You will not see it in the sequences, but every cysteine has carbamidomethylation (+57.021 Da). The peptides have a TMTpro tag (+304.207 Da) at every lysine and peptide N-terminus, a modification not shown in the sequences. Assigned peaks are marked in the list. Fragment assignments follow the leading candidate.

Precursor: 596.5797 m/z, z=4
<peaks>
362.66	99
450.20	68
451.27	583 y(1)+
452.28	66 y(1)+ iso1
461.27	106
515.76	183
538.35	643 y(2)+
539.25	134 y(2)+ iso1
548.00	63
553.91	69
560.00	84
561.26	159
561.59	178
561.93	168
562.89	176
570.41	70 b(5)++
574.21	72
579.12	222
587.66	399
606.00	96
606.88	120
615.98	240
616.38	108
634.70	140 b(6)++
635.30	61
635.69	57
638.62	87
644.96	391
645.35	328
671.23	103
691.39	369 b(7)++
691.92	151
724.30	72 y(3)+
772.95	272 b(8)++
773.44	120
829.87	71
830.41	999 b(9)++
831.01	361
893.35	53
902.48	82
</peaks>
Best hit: KATDDELYDWSK
P(correct): 99%
Elemental formula: C89[13C]21H170N18[15N]6O33; Bond coverage: 7 of 11; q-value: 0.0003; From protein: Aminopeptidase (KY5_1803c, A0A291Q4Z8); Neutral mass: 2382.290 Da; Residues whose order the peaks leave open: K1-D5

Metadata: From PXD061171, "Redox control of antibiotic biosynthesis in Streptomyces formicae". Species sampled: Streptomyces formicae. For digestion, trypsin was used. Acquisition: CID on Orbitrap Eclipse. Fragment tolerance: 0.5 m/z.